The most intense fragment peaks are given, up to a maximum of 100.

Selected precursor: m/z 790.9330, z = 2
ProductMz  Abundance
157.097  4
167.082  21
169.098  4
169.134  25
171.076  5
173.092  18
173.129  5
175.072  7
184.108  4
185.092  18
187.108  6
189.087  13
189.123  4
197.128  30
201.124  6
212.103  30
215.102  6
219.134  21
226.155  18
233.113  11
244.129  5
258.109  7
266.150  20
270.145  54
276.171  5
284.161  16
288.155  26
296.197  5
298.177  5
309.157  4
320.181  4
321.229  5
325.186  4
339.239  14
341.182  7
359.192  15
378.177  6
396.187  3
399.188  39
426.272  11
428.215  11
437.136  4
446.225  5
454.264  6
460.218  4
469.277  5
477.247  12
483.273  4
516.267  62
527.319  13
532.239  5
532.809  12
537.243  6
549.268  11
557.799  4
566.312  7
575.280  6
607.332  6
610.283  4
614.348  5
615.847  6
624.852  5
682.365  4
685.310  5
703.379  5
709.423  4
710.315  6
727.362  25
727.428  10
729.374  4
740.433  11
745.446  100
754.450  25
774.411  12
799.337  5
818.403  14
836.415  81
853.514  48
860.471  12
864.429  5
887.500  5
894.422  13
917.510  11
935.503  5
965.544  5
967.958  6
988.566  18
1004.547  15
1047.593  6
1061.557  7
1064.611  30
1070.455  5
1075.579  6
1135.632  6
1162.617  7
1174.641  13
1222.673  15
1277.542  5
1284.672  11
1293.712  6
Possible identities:
1. SSIASFKDPKISTSL (near certain, 99%)
Elemental formula: C70H117N17O24
Precursor mass error: +3.6 ppm
Cleavages seen: 11 of 14
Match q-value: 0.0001
Source protein: Plastin-2 (Lcp1, Q61233)
Taxon: Mus musculus
Precursor neutral mass: 1579.851 Da
Residues whose order the peaks leave open: P9-K10, S14-L15
Assignments: 175.072 b2, 201.124 y2-H2O, 219.134 y2, 270.145 b3-H2O, 288.155 b3, 320.181 y3, 339.239 int(PKI), 341.182 b4-H2O, 359.192 b4, 426.272 int(PKIS), 428.215 b5-H2O, 446.225 b5, 454.264 int(DPKI), 469.277 int(KDPK), 527.319 int(PKIST), 575.280 b6-H2O, 614.348 int(PKISTS), 703.379 b7-H2O, 727.428 y7-H2O, 745.446 y7, 818.403 b8-H2O, 836.415 b8, 860.471 y8, 988.566 y9, 1061.557 b10, 1135.632 y10, 1174.641 b11, 1222.673 y11, 1293.712 y12

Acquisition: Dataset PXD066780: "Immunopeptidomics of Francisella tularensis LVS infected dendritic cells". The experiment did not involve protease digestion of the sample. The instrument was Q Exactive.